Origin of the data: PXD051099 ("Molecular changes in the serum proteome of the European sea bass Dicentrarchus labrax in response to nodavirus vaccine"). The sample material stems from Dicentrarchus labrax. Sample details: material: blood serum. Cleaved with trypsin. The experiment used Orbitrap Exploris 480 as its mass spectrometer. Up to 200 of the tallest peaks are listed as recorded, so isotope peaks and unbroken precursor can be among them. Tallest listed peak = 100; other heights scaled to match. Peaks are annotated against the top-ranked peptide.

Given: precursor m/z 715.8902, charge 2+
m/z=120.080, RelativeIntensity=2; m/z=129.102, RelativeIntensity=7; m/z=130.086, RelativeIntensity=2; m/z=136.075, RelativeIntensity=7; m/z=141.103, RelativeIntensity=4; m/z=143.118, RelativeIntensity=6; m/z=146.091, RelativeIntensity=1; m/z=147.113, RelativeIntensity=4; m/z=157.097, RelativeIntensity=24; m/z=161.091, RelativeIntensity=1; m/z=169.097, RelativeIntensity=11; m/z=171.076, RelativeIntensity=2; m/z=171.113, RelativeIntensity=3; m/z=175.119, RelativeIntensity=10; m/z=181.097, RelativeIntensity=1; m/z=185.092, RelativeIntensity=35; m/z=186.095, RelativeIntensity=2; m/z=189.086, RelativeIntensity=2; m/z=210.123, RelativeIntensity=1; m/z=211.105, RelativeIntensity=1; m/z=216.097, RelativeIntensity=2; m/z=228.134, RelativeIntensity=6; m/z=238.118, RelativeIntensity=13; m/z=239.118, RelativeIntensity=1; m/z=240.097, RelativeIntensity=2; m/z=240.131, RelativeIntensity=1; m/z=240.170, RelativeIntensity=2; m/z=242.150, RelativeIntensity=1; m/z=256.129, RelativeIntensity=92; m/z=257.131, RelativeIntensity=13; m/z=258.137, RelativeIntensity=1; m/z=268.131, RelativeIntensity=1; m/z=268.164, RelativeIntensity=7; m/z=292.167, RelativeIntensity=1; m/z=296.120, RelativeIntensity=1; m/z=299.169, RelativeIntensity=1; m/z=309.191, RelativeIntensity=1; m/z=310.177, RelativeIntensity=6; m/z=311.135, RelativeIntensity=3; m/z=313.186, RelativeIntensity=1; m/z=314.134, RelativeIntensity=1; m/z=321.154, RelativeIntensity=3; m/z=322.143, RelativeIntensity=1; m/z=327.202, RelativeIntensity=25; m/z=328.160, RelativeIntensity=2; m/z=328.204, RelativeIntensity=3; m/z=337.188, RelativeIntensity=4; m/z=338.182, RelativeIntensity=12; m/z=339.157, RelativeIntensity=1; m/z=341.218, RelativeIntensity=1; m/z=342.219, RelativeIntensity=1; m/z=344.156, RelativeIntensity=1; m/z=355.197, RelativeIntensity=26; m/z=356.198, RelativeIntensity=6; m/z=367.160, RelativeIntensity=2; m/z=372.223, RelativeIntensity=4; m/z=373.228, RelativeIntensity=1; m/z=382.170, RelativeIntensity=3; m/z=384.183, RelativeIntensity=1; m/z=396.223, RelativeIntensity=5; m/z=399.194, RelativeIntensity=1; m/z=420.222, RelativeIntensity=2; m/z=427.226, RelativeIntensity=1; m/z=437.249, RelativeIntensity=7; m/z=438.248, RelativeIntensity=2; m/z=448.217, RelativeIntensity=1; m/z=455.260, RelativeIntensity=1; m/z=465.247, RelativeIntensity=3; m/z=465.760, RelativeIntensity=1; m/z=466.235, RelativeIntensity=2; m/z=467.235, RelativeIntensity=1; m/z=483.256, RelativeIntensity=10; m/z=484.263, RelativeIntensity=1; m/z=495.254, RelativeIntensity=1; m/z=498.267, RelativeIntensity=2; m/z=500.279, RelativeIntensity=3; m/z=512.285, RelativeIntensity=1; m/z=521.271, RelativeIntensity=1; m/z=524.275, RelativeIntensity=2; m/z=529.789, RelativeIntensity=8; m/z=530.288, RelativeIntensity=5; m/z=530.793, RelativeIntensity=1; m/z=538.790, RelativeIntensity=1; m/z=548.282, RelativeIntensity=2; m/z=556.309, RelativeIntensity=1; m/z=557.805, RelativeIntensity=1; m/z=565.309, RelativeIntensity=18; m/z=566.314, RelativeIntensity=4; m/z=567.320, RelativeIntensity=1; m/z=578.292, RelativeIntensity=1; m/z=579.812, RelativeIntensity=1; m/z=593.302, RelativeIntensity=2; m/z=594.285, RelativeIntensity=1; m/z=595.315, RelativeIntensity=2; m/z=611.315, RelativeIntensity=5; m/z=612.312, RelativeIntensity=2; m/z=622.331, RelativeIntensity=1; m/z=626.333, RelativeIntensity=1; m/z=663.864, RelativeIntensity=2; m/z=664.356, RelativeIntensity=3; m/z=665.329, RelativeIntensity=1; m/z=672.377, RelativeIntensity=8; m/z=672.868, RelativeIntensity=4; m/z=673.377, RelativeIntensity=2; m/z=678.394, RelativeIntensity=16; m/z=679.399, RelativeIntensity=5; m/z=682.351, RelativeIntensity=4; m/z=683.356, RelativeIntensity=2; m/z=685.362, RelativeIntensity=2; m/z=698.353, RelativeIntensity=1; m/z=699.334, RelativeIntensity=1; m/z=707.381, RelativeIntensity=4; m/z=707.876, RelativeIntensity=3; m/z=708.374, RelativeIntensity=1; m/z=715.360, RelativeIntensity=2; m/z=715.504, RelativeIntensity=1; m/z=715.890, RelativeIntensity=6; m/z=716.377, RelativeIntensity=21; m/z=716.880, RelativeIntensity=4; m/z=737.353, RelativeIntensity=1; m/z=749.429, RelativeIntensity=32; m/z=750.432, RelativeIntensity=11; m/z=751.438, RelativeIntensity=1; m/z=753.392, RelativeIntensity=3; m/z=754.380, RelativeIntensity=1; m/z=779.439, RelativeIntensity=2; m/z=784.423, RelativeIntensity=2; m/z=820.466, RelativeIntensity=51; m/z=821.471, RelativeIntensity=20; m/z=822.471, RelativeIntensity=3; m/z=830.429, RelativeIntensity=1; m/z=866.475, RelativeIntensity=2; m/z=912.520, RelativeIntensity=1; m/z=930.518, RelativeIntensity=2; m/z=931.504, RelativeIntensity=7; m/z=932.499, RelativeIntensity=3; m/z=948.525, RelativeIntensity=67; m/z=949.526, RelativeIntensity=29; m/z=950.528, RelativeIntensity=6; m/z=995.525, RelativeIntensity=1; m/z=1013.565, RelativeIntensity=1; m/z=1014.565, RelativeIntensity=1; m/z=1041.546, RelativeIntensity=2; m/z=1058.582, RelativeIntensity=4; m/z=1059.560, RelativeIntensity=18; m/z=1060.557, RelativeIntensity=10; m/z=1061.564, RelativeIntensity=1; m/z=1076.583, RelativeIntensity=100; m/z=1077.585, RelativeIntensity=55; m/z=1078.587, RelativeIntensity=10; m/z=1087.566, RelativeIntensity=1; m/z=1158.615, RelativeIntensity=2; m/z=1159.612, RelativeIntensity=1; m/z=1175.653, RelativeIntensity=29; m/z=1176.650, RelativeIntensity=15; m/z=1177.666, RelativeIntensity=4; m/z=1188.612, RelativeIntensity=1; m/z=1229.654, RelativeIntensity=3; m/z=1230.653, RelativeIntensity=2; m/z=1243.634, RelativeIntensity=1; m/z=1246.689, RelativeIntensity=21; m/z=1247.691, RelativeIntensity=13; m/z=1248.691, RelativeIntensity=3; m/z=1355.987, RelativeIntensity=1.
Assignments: 175.12 y1+ +R, 338.18 y2+ +Y, 437.25 y3+ +V, 565.31 y4+ +Q, 678.39 y5+ +I, 749.43 y6+ +A, 820.47 y7+ +A, 948.53 y8+ +Q, 1076.58 y9+ +Q, 538.79 y9++, 1175.65 y10+ +V, 1246.69 y11+ +A, 672.38 y12++ +P, 185.09 b2+ +SP, 256.13 b3+ +A, 355.20 b4+ +V, 483.26 b5+ +Q, 611.32 b6+ +Q, 682.35 b7+ +A, 753.39 b8+ +A, 866.48 b9+ +I, 321.15 y2-NH3+, 420.22 y3-NH3+, 548.28 y4-NH3+, 931.50 y8-NH3+, 1059.56 y9-NH3+, 1158.62 y10-NH3+, 579.81 y10-NH3++, 1229.65 y11-NH3+, 663.86 y12-NH3++, 238.12 b3-H2O+, 337.19 b4-H2O+, 465.25 b5-H2O+, 593.30 b6-H2O+, 594.29 b6-NH3+, 665.33 b7-NH3+, 157.10 a2+, 228.13 a3+, 327.20 a4+, 455.26 a5+, 707.38 parent-NH3++, 715.89 parent++, 141.10 internal PA-CO, 143.12 internal AV-CO, 169.10 internal PA, 171.11 internal AV, 242.15 internal IQ, 268.16 internal PAV, 299.17 internal AVQ, 313.19 internal AIQ, 328.16 internal QQA, 341.22 internal IQV, 396.22 internal PAVQ, 595.32 internal PAVQQA, 136.08 imm Y, 186.10 b2+ M+1, 257.13 b3+ M+1, 258.14 b3+ M+2, 328.20 a4+ M+1, 356.20 b4+ M+1, 438.25 y3+ M+1, 484.26 b5+ M+1, 566.31 y4+ M+1, 567.32 y4+ M+2, 679.40 y5+ M+1, 683.36 b7+ M+1, 707.88 parent-NH3++ M+1, 708.37 parent-NH3++ M+2, 750.43 y6+ M+1, 751.44 y6+ M+2, 821.47 y7+ M+1, 822.47 y7+ M+2, 932.50 y8-NH3+ M+1, 949.53 y8+ M+1, 950.53 y8+ M+2, 1060.56 y9-NH3+ M+1, 1061.56 y9-NH3+ M+2, 1077.59 y9+ M+1, 1078.59 y9+ M+2, 1159.61 y10-NH3+ M+1, 1176.65 y10+ M+1, 1230.65 y11-NH3+ M+1, 1247.69 y11+ M+1, 1248.69 y11+ M+2
Rank 1: SPAVQQAAIQVYR (99%)
Formula: C63H103N19O19; Error: -1.3 ppm; Share of listed intensity explained: 85%; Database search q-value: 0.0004; Peptide ends: one end was not made by the enzyme; Order not shown by the fragments: none